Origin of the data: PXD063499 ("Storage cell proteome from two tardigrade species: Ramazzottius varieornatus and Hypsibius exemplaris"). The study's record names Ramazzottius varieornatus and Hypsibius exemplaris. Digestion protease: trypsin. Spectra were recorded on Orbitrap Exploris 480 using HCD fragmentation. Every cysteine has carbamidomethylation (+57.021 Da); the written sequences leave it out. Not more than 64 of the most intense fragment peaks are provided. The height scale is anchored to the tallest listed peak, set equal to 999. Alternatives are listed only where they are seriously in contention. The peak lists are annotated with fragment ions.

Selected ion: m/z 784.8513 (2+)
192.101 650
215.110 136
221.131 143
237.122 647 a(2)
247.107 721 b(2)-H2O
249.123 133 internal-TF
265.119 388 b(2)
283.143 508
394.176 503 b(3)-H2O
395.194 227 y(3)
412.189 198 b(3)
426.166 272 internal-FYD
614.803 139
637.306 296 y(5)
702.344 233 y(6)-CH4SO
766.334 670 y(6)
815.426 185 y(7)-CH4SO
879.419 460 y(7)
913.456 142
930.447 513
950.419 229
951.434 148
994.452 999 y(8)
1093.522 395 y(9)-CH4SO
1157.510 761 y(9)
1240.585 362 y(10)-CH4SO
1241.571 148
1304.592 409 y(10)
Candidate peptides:
1. YTFYDIENQM(ox)TK (confidence 99%)
Molecular formula: C70H101N15O24S
Monoisotopic mass: 1567.6865 Da
Precursor mass error: +1.0 ppm
Bond coverage: 7 of 11
Protein: Uncharacterized protein (RvY_03165-1, A0A1D1UM35)
Observed mass: 1567.688 Da